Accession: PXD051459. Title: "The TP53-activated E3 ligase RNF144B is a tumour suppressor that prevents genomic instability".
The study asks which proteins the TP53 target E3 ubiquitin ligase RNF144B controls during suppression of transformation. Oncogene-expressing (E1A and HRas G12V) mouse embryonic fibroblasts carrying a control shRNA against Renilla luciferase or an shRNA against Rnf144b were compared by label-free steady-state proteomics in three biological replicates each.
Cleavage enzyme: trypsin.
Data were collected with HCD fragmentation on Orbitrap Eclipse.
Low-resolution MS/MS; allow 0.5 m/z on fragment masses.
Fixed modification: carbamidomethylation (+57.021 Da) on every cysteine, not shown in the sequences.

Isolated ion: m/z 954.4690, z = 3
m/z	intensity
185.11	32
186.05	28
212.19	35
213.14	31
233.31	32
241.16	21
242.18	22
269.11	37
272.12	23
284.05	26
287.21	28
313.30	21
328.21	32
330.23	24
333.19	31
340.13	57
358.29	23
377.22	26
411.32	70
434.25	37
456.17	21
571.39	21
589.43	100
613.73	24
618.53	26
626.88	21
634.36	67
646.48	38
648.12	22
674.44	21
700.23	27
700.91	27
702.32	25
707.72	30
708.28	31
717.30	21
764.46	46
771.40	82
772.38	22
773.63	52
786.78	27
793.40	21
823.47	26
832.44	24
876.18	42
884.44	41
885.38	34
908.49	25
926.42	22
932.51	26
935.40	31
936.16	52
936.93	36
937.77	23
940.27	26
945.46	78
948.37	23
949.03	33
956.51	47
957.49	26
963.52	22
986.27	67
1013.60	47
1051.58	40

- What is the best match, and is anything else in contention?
  GAGTAADTDMTTQLISSNLELHSLTTGR
P(correct): 0.99

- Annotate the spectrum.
  771.40 [y7], 634.36 [y6], 986.27 [y18++], 340.13 [b5-H2O], 773.63 [y21+++], 1013.60 [y9], 764.46 [y14++], 884.44 [y8], 1051.58 [y19++], 269.11 [b4-H2O], 434.25 [y4], 333.19 [y3], 935.40 [y17++ or y27+++], 287.21 [b4], 330.23 [a5], 358.29 [b5], 772.38 [y7 isotope]

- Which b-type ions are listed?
  b4 and b5.

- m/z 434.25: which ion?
  m/z: 434.25 | Ion: y4 | Description: the last 4 residues (TTGR), charge 1+